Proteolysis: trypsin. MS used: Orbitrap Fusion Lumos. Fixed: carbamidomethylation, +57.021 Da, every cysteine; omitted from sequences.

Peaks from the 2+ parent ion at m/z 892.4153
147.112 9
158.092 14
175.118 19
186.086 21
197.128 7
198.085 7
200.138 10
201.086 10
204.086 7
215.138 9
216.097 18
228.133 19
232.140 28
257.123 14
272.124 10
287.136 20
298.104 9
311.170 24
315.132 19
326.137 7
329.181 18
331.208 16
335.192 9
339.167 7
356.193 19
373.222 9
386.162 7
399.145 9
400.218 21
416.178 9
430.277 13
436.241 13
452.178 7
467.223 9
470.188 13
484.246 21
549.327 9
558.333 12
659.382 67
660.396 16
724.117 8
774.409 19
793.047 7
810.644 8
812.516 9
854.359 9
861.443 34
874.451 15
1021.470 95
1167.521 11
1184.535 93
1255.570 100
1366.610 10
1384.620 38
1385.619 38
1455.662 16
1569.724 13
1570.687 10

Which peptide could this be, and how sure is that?
ITNAEAYCSDTGAVVGR (0.99)

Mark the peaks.
158.092 = y1-17, 175.118 = y1, 186.086 = int NA, 197.128 = b2-18, 198.085 = int TN-18, 201.086 = int AE, 215.138 = b2, 216.097 = int TN, 228.133 = int GAV, 232.140 = y2, 272.124 = int AEA, 287.136 = int TNA, 311.170 = b3-18, 329.181 = b3, 331.208 = y3, 400.218 = b4, 416.178 = int TNAE, 430.277 = y4, 558.333 = y6, 659.382 = y7, 774.409 = y8, 861.443 = y9, 1021.470 = y10, 1184.535 = y11, 1255.570 = y12, 1366.610 = y13-18, 1384.620 = y13, 1385.619 = y13 M+1, 1455.662 = y14

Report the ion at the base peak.
Peak at m/z 1255.570, assigned y12: the last 12 residues (AYCSDTGAVVGR), charge 1+.